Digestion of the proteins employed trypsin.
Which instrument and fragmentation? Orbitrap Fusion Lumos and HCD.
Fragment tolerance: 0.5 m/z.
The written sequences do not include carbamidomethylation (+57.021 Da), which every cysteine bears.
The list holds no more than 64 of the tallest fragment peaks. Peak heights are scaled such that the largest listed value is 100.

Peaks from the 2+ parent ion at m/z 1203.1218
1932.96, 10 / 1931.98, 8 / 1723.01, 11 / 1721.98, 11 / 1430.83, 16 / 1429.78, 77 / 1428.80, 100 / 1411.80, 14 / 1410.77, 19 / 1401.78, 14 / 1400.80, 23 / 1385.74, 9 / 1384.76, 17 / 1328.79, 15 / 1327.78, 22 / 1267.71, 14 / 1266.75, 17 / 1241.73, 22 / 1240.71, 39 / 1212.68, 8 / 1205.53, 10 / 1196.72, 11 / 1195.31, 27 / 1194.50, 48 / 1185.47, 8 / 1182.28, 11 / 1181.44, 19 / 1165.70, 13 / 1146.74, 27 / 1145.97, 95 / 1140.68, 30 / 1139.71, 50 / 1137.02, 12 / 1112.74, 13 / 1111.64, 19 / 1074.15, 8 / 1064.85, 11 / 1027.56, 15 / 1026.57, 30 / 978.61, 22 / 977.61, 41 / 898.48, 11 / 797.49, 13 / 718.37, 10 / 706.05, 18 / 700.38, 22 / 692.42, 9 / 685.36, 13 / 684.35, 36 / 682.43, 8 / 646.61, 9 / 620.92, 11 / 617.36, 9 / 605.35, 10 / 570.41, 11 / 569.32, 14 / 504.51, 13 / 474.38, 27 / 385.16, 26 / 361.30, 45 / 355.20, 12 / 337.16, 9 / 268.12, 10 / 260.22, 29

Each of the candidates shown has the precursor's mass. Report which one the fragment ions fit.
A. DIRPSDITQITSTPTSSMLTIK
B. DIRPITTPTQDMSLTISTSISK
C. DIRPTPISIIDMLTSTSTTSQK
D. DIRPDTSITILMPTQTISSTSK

Chosen: A (DIRPSDITQITSTPTSSMLTIK). The number of matched b and y ions is 22 for A, 6 for B, 2 for C and 4 for D.

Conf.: 90%
Labelled peaks: 260.22 = y2, 361.30 = y3, 385.16 = b3, 474.38 = y4, 569.32 = b5, 605.35 = y5, 620.92 = b11^2, 684.35 = b6, 685.36 = b6 13C, 692.42 = y6, 797.49 = b7, 898.48 = b8, 977.61 = y9, 978.61 = y9 13C, 1026.57 = b9, 1027.56 = b9 13C, 1111.64 = a10, 1139.71 = b10, 1140.68 = b10 13C, 1145.97 = y21^2, 1165.70 = y11, 1194.50 = precursor-18^2, 1212.68 = a11, 1240.71 = b11, 1241.73 = b11 13C, 1266.75 = y12, 1267.71 = y12 13C, 1327.78 = b12, 1328.79 = b12 13C, 1400.80 = a13, 1410.77 = b13-18, 1428.80 = b13, 1429.78 = b13 13C, 1721.98 = y16, 1723.01 = y16 13C, 1931.98 = b18, 1932.96 = b18 13C